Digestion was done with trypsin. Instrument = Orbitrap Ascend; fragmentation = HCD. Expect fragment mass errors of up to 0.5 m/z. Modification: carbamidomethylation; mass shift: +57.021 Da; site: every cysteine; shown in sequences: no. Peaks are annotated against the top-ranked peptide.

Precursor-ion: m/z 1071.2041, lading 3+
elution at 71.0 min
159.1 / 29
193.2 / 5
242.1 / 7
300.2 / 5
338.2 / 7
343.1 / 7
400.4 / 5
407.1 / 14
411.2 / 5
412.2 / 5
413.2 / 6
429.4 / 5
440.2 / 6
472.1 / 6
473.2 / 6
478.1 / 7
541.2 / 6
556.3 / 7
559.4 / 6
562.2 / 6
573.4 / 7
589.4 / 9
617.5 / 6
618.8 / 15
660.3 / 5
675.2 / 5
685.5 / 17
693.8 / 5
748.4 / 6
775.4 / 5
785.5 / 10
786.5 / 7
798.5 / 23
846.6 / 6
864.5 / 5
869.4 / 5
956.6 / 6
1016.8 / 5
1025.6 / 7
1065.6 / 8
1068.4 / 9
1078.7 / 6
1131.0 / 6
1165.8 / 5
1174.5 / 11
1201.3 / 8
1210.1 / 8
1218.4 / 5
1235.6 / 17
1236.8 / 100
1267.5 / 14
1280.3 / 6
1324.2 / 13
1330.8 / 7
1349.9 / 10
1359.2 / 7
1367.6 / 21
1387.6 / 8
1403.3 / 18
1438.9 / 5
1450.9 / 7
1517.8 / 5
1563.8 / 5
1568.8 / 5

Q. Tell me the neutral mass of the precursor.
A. Result 3210.590 Da; calc: (m/z − 1.00728) × 3.

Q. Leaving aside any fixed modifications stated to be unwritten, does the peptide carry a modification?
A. Yes: a heavy SILAC label on R29.

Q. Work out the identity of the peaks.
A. 242.1 [y2], 685.5 [y6], 798.5 [y7], 1025.6 [y9], 1236.8 [y11], 618.8 [y11++], 1349.9 [y12], 1450.9 [y13], 1563.8 [y14], 1016.8 [y18++], 1174.5 [y21++], 1267.5 [y23++], 1324.2 [y24++], 1367.6 [y25++], 1403.3 [y26++], 407.1 [b3], 864.5 [b8], 1165.8 [y21-H2O++], 1201.3 [y22-H2O++], 1568.8 [y28-H2O++], 660.3 [b6-H2O], 775.4 [b7-H2O], 193.2 [a2], 159.1 [Imm-W]

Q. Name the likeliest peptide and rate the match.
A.
1) GYWASLDASTQTTHELTIPNNLIGCIIGR(+10.01) 0.99

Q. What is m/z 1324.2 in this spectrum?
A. m/z 1324.2, ion y24++, the last 24 residues (LDASTQTTHELTIPNNLIGCIIGR), charge 2+.

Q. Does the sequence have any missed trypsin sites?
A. It has none.

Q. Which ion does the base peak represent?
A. For m/z 1236.8, the assignment is y11: the last 11 residues (PNNLIGCIIGR), charge 1+.